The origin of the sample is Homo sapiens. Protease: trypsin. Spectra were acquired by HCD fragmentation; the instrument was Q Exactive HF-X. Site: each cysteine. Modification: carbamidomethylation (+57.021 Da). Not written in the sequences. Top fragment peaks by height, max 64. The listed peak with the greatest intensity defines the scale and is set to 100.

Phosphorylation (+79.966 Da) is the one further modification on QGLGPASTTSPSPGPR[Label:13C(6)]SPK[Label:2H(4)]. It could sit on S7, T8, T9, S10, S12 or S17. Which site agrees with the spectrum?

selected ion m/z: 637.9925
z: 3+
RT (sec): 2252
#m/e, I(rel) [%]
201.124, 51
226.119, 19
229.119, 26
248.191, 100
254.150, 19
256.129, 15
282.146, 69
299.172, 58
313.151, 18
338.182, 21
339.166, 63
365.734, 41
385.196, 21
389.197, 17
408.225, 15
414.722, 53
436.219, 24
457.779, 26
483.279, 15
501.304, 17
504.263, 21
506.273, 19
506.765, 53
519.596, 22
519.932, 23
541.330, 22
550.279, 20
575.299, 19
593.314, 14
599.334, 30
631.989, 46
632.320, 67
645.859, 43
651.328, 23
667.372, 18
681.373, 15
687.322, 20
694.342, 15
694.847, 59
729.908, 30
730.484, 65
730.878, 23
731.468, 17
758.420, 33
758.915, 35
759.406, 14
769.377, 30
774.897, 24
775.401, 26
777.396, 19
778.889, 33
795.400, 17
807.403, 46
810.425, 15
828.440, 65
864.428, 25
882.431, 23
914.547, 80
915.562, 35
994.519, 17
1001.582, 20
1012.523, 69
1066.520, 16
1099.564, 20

The observation of y7^2 at 414.722 and y7 at 828.440 is consistent with S17 and inconsistent with S12. A modification at S17 accounts for y9^2 at 506.765, y7 at 828.440 and y9 at 1012.523, whereas one at S10 does not. S17 accounts for y9^2 at 506.765, y7 at 828.440 and y9 at 1012.523, which T9 cannot do. The site of modification is S17; the peptide is QGLGPASTTSPSPGPR[Label:13C(6)]S[Phospho]PK[Label:2H(4)].

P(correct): 99%
Assignments:
  248.191 y2
  914.547 y9-H3PO4
  282.146 b3-NH3
  1012.523 y9
  632.320 parent-NH3^3
  828.440 y7
  339.166 b4-NH3
  694.847 y13^2
  299.172 b3
  506.765 y9^2
  414.722 y7^2
  631.989 parent-H2O^3
  807.403 y16^2
  645.859 y13-H3PO4^2
  365.734 y7-H3PO4^2
  758.915 y16-H3PO4^2 iso1
  758.420 y16-H3PO4^2
  778.889 y15^2
  729.908 y15-H3PO4^2
  457.779 y9-H3PO4^2
  436.219 b5-NH3
  882.431 b10-H2O
  651.328 y12^2
  338.182 b4-H2O
  1001.582 y10-H3PO4
  550.279 y10^2
  1099.564 y10
  226.119 int(GPA)
  506.273 b6-H2O
  313.151 int(GPAS)
  795.400 b9-H2O
  994.519 y9-H2O
  1066.520 b12-H2O
  681.373 y14-H3PO4^2
  810.425 y7-H2O
  256.129 int(PAS)